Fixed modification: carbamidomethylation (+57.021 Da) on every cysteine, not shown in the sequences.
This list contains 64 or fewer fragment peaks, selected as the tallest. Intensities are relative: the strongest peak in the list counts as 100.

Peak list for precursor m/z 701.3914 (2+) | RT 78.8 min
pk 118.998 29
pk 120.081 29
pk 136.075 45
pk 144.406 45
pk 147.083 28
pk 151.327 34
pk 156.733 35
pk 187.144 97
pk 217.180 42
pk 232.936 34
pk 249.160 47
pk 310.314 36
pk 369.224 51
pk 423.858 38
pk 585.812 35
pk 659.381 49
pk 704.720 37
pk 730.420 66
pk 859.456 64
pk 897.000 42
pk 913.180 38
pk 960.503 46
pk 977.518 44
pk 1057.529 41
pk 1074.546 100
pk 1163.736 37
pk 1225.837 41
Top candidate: LTINTEAGINSLR (good, 90%)
Theoretical neutral mass: 1400.7623 Da | Precursor error: +4.2 ppm | Backbone bonds with an ion: 5 of 12 | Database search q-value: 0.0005 | Measured neutral mass: 1400.768 Da | Order not shown by the fragments: L1-I3, G8-R13
Explained peaks:
pk 118.998 29 (none)
pk 120.081 29 (none)
pk 136.075 45 (none)
pk 144.406 45 (none)
pk 147.083 28 (none)
pk 151.327 34 (none)
pk 156.733 35 (none)
pk 187.144 97 (a2)
pk 217.180 42 (none)
pk 232.936 34 (none)
pk 249.160 47 (none)
pk 310.314 36 (none)
pk 369.224 51 (none)
pk 423.858 38 (none)
pk 585.812 35 (none)
pk 659.381 49 (y6)
pk 704.720 37 (none)
pk 730.420 66 (y7)
pk 859.456 64 (y8)
pk 897.000 42 (none)
pk 913.180 38 (none)
pk 960.503 46 (y9)
pk 977.518 44 (none)
pk 1057.529 41 (y10-NH3)
pk 1074.546 100 (y10)
pk 1163.736 37 (none)
pk 1225.837 41 (none)

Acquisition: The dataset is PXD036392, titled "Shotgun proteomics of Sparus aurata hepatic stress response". The biological material was derived from Sparus aurata. Conditions of this sample: material: liver; trial: overcrowding; time: 54 days. Protease for the digest: trypsin. The instrument used was Q Exactive.